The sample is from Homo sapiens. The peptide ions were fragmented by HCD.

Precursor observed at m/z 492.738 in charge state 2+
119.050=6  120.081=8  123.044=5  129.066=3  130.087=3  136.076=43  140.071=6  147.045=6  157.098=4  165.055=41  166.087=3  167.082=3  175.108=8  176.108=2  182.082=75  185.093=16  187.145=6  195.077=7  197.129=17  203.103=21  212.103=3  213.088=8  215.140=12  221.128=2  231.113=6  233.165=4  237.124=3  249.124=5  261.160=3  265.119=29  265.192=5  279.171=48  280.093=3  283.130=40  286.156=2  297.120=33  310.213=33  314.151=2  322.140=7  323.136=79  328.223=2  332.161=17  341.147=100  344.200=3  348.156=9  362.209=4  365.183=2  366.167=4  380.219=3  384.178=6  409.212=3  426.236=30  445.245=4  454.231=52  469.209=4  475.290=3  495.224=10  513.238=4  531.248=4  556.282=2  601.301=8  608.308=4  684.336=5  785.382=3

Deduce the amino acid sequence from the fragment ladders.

The precursor's neutral mass is 983.461 Da, given m/z 492.738 and charge 2+.

With water plus a proton (19.018) as the starting point, the y ladder from the C-terminus reads:
y1 182.082: +163.064 = Y
y2 283.130: +101.048 = T
y3 384.178: +101.048 = T
y4 531.248: +147.070 = F
Mass difference, last y ion to MH+: 453.22 = a gap of unknown composition

b ions: N-terminus first, starting mass one proton (1.007):
b2 213.088: +212.081 = a gap consistent with D + P
b3 341.147: +128.059 = Q
b4 454.231: +113.084 = L/I
b5 601.301: +147.070 = F
Going from the last b ion to the whole peptide (MH+ minus water): 365.16 = a gap of unknown composition

The steps fix (212.081 Da)QLFTTY, where a mass stands for residues that they leave open. L stands for leucine or isoleucine, which have the same mass.

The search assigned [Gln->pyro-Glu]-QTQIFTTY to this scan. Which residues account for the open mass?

Gap 212.081 -> [Gln->pyro-Glu]-QT (212.080)
Peptide mass: 983.460 Da (calculated).

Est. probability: 0.99
What each peak is: imm F 120.081; imm Y 136.076; int(TT-CO) 175.108; y(1) 182.082; a(2) 185.093; b(2)-H2O 195.077; int(TT) 203.103; b(2) 213.088; int(FT-CO) 221.128; int(FT-H2O) 231.113; int(IF-CO) 233.165; int(FT) 249.124; int(IF) 261.160; y(2)-H2O 265.119; y(2) 283.130; b(3)-H2O 323.136; b(3) 341.147; int(IFT-H2O) 344.200; int(IFT) 362.209; y(3)-H2O 366.167; y(3) 384.178; a(4) 426.236; b(4) 454.231; y(4)-H2O 513.238; y(4) 531.248; b(5) 601.301; b(6)-H2O 684.336; b(7)-H2O 785.382